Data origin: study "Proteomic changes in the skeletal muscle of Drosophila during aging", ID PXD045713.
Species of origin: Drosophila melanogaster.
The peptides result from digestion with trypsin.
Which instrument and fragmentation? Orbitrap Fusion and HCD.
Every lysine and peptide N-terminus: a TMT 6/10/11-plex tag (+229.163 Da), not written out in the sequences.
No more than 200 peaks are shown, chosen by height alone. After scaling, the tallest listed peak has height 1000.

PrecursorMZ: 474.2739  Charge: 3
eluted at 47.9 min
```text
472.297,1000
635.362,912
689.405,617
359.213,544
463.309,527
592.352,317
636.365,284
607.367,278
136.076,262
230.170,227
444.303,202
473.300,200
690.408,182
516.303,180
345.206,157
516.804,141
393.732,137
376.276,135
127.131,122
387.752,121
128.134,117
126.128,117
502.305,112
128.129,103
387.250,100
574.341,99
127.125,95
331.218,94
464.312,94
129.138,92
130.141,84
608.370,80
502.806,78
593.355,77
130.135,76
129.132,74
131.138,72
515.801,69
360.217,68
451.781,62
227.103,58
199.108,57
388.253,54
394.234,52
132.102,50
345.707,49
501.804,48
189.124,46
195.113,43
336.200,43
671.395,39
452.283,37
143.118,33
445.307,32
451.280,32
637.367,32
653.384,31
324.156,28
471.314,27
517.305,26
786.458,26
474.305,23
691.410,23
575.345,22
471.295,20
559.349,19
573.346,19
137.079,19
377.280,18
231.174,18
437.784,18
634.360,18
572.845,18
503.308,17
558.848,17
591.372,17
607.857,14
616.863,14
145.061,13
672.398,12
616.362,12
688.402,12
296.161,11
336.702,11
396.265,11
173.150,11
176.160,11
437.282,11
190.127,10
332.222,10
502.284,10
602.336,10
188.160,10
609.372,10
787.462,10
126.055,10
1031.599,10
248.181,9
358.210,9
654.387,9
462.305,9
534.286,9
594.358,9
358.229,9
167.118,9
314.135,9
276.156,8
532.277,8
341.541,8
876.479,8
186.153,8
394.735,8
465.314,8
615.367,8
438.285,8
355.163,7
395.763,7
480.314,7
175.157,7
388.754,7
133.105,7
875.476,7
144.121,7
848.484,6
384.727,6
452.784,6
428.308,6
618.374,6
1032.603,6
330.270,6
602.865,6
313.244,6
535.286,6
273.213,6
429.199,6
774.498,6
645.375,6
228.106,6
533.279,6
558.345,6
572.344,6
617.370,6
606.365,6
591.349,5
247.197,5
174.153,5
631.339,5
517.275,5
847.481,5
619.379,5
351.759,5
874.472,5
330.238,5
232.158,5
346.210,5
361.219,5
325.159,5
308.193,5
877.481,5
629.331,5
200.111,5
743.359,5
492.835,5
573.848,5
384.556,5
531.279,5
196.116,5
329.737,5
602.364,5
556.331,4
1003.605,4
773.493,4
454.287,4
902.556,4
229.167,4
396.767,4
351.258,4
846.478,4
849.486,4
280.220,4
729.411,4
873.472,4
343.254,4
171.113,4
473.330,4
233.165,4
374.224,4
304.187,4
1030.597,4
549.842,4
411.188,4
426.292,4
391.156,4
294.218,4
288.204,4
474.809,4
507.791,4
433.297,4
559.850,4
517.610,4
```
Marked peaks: 376.276 (y1 +K), 463.309 (y2 +S), 232.158 (y2^2+), 592.352 (y3 +E), 689.405 (y4 +P), 345.206 (y4^2+), 786.458 (y5 +P), 393.732 (y5^2+), 359.213 (b1 +E), 472.297 (b2 +L), 635.362 (b3 +Y), 574.341 (y3-18), 671.395 (y4-18), 336.200 (y4-18^2+), 384.727 (y5-18^2+), 454.287 (b2-18), 331.218 (a1), 444.303 (a2), 607.367 (a3), 167.118 (int PP-28), 195.113 (int PP), 199.108 (int PE-28), 227.103 (int PE), 314.135 (int PES), 324.156 (int PPE), 411.188 (int PPES), 136.076 (Y immonium), 230.170 (whole tag), 126.128 (reporter), 127.125 (reporter), 127.131 (reporter), 128.129 (reporter), 128.134 (reporter), 129.132 (reporter), 129.138 (reporter), 130.135 (reporter), 130.141 (reporter), 131.138 (reporter), 137.079 (Y immonium iso1), 196.116 (int PP iso1), 200.111 (int PE-28 iso1), 228.106 (int PE iso1), 231.174 (whole tag iso1), 325.159 (int PPE iso1), 332.222 (a1 iso1), 336.702 (y4-18^2+ iso1), 345.707 (y4^2+ iso1), 346.210 (y4^2+ iso2), 360.217 (b1 iso1), 361.219 (b1 iso2), 377.280 (y1 iso1), 394.234 (y5^2+ iso1), 394.735 (y5^2+ iso2), 445.307 (a2 iso1), 464.312 (y2 iso1), 465.314 (y2 iso2), 473.300 (b2 iso1), 474.305 (b2 iso2), 575.345 (y3-18 iso1), 593.355 (y3 iso1), 594.358 (y3 iso2), 608.370 (a3 iso1), 609.372 (a3 iso2), 636.365 (b3 iso1), 637.367 (b3 iso2), 672.398 (y4-18 iso1), 690.408 (y4 iso1), 691.410 (y4 iso2), 787.462 (y5 iso1)
Candidates, best first: {"ELYPPESK": "secure, 99%"}
Modifications: only the fixed ones
Elemental formula: C60[13C]8H107N11[15N]2O19
Calculated monoisotopic mass: 1419.8015 Da
Precursor mass error: -1.2 ppm
Matched intensity: 80%
Cleavages seen: 7 of 7
Taxon: Drosophila melanogaster
Residues whose order the peaks leave open: none